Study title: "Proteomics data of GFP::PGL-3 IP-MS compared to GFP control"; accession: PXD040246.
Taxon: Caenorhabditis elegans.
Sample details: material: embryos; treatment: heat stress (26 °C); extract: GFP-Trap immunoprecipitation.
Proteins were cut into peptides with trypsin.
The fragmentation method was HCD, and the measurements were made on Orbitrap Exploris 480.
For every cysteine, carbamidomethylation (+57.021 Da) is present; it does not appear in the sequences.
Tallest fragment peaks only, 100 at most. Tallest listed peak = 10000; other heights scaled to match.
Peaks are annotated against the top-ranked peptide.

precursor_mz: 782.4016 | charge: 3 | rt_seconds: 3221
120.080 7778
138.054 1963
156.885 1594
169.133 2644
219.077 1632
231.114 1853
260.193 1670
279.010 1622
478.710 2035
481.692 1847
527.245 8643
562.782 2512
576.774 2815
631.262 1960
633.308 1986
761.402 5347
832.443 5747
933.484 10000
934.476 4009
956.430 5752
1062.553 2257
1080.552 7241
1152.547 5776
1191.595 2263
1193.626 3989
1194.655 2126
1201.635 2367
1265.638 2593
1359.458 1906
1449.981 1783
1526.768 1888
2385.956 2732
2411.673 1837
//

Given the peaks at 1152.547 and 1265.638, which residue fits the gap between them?
That is a gap of 113.091, so it matches leucine or isoleucine (L/I) (residue mass 113.084).

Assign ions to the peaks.
933.484 y9, 527.245 b9++, 120.080 F immonium, 1080.552 y10, 1152.547 b10, 956.430 b8, 832.443 y8, 761.402 y7, 1193.626 y11, 576.774 b10++, 1265.638 b11, 1201.635 b11-CH4SO, 1062.553 y10-H2O, 478.710 b8++, 631.262 b5, 260.193 y2, 219.077 b2

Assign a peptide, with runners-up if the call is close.
AM[+15.9949]QFHPVEPVLFTASEDGLIK
Confidence in the match: almost certain, 99%